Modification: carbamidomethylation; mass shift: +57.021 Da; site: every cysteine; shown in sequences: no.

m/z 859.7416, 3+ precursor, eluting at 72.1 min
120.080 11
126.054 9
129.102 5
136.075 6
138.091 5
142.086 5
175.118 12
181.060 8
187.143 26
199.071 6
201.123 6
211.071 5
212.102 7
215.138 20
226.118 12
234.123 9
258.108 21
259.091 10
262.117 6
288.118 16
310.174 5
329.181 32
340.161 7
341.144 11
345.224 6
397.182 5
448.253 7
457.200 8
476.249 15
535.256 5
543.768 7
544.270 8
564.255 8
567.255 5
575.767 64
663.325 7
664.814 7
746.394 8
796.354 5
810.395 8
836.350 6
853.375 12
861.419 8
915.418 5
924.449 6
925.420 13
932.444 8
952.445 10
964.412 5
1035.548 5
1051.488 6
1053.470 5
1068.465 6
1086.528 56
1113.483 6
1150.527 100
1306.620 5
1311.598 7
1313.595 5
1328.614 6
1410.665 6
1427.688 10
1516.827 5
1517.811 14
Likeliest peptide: TLNFPASSNPNQGVPQDFVNQM[Oxidation]R, probability 0.99
Molecular formula: C110H169N33O37S | Mass error: -1.9 ppm | Bond coverage: 13 of 22 | Species: Nitrososphaera viennensis | Order taken from the database: T1-L2, P5-N9, P10-Q12, N20-M22
Annotated peaks:
1150.527 → y9
575.767 → y9(2+)
1086.528 → y9-CH4SO
329.181 → b3
187.143 → a2
215.138 → b2
476.249 → b4
925.420 → y7
175.118 → y1
226.118 → int(PQ)
120.080 → imm F
341.144 → int(PQD)
1427.688 → b14
234.123 → int(NF-CO)
810.395 → y6
457.200 → int(PASSN)
932.444 → b9
564.255 → y4
861.419 → y7-CH4SO
746.394 → y6-CH4SO
544.270 → y9-CH4SO(2+) 13C
663.325 → y5
212.102 → int(NP)
448.253 → a4
543.768 → y9-CH4SO(2+)
1311.598 → b13-NH3
340.161 → int(PNQ)
1051.488 → y19(2+)
1410.665 → b14-NH3
262.117 → int(NF)
1328.614 → b13
1053.470 → y8
567.255 → y9-NH3(2+)
397.182 → y6-NH3(2+)
915.418 → b9-NH3
1306.620 → y11

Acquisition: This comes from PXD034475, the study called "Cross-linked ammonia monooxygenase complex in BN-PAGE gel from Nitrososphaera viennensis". The biological source of the sample is Nitrososphaera viennensis EN76. Sample details: strain: EN76; material: membrane protein complex (ammonia monooxygenase band); treatment: DSSO cross-linking; medium: freshwater medium with ammonium chloride and pyruvate, continuous culture; extract: DDM membrane extract, BN-PAGE band 7. The proteins underwent trypsin digestion. Instrument = Q Exactive HF; fragmentation = HCD.